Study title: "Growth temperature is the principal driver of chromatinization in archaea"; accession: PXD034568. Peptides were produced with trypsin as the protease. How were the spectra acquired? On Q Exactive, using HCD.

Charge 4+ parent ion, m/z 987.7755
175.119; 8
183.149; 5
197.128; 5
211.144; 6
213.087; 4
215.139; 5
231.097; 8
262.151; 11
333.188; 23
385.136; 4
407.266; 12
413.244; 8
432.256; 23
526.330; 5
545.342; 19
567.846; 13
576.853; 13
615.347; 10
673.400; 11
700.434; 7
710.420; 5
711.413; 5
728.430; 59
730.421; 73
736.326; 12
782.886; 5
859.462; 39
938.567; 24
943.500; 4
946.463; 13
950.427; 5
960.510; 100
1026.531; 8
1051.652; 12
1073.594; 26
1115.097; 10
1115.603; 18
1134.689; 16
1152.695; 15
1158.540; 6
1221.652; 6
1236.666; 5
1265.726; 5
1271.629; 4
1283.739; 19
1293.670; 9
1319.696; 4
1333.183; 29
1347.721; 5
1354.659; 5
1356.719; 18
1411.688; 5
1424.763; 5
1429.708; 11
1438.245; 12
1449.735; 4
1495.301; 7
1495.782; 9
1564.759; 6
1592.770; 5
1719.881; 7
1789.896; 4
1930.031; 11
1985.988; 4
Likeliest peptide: KGSITQIPILTMPGDDITHPIPDLTGYITEGQIVASR
Conf.: 99%
Mods: none | Monoisotopic mass: 3947.0714 Da | Intensity explained: 83% | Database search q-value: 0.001 | From protein: A-type ATP synthase subunit B (atpB, R9T4G3) | Residues: 297-333 | Order not shown by the fragments: K1-Q6, P13-H19, P20-I21, P22-T25
Annotation:
  175.119 y1
  262.151 y2
  333.188 y3
  432.256 y4
  545.342 y5
  673.400 y6
  730.421 y7
  859.462 y8
  960.510 y9
  1073.594 y10
  1236.666 y11
  1293.670 y12
  1719.881 y16
  1930.031 y18
  1333.183 y25^2
  615.347 b6
  728.430 b7
  413.244 b8^2
  938.567 b9
  1051.652 b10
  526.330 b10^2
  1152.695 b11
  576.853 b11^2
  1283.739 b12
  1115.097 b21^2
  1356.719 b26^2
  1438.245 b27^2
  710.420 b7-H2O
  1134.689 b11-H2O
  567.846 b11-H2O^2
  1265.726 b12-H2O
  1319.696 b25-NH3^2
  1347.721 b26-H2O^2
  700.434 a7
  183.149 int(IP-CO)
  197.128 int(IT-H2O)
  211.144 int(IP)
  213.087 int(PD)
  215.139 int(IT)
  231.097 int(TE)
  385.136 int(PGDD)
  1115.603 b21^2 M+1